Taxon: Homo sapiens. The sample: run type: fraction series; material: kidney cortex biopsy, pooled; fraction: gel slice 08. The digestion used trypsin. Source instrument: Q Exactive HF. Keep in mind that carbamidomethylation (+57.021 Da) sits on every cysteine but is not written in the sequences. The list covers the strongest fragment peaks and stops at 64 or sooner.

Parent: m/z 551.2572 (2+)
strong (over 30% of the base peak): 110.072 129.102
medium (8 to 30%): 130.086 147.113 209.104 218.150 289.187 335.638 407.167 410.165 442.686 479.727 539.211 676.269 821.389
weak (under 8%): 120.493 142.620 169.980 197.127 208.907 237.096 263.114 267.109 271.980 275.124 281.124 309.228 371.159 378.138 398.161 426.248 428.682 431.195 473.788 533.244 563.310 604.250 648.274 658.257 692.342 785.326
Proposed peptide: (ac)-THEEHHAAK
Certainty: confident, 99%
Other possibilities: none close
Chemical formula: C46H68N16O16
Precursor error: -0.1 ppm
Bond coverage: 8 of 8
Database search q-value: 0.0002
Source protein: ATP-dependent 6-phosphofructokinase, muscle type (PFKM, P08237)
Location: 2-10
Species: Homo sapiens
Peak annotations: 110.07 imm H, 129.10 y1-H2O, 676.27 b5, 407.17 b6++, 147.11 y1, 442.69 b7++, 218.15 y2, 479.73 y8++, 539.21 b4, 289.19 y3, 130.09 y1-NH3, 209.10 int HA, 410.17 b3, 821.39 y7, 281.12 b2, 426.25 y4, 563.31 y5, 648.27 a5, 263.11 b2-H2O, 658.26 b5-H2O, 692.34 y6, 267.11 int HE, 275.12 int HH, 398.16 b6-H2O++